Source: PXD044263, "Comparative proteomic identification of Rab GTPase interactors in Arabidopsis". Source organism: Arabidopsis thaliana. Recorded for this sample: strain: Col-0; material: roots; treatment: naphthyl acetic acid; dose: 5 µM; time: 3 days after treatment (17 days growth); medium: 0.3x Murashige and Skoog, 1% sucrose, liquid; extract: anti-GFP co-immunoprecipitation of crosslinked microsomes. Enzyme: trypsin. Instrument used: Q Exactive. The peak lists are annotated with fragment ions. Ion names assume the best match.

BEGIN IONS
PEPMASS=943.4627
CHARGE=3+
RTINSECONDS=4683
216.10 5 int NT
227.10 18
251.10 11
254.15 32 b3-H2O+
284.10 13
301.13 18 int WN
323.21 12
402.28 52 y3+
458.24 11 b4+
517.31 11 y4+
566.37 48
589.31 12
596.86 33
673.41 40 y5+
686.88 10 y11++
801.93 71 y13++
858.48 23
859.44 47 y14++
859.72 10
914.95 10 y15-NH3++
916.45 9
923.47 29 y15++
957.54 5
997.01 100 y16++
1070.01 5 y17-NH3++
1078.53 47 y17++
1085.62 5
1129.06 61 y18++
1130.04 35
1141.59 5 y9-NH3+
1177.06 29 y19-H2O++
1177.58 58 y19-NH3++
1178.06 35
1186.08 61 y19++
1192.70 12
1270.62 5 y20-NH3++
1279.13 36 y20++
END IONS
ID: ASIWNTYFQDTETIEQIDRDVKR (firm, 99%)
Formula: C124H190N34O42
Matched intensity: 73%
Backbone bonds with an ion: 12 of 22
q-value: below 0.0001
Neutral mass: 2827.366 Da